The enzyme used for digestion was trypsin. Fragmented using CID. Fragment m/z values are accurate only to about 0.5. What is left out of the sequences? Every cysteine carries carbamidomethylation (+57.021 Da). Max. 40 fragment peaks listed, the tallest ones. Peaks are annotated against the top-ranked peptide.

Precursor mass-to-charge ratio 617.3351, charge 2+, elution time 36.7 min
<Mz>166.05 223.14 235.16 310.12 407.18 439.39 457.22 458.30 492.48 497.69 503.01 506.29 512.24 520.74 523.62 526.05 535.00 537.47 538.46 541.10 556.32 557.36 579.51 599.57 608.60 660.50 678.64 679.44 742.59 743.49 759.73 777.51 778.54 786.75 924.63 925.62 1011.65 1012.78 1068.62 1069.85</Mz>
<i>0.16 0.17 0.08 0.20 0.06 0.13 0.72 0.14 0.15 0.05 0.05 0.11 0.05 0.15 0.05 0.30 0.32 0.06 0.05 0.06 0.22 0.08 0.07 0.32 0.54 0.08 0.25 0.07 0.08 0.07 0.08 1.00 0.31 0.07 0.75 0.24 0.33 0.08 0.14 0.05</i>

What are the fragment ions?
y1+ 166.05
y2+ 223.14
y3+ 310.12
y4+ 457.22
y4+ 13C 458.30
b5+ 492.48
b10++ 506.29
b11++ 535.00
y5+ 556.32
y5+ 13C 557.36
b6+ 579.51
p-H2O++ 608.60
b7-H2O+ 660.50
b8+ 777.51
b8+ 13C 778.54
b9+ 924.63
b9+ 13C 925.62
b10+ 1011.65
b10+ 13C 1012.78
b11+ 1068.62

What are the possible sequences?
#1 IGAIHSVVFSGF, 0.99

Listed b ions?
b5, b6, b8, b9, b10 and b11.

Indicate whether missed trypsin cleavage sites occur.
No, none.

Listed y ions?
y1, y2, y3, y4 and y5.

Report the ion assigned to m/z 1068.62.
m/z 1068.62: b11+, the first 11 residues (IGAIHSVVFSG), charge 1+.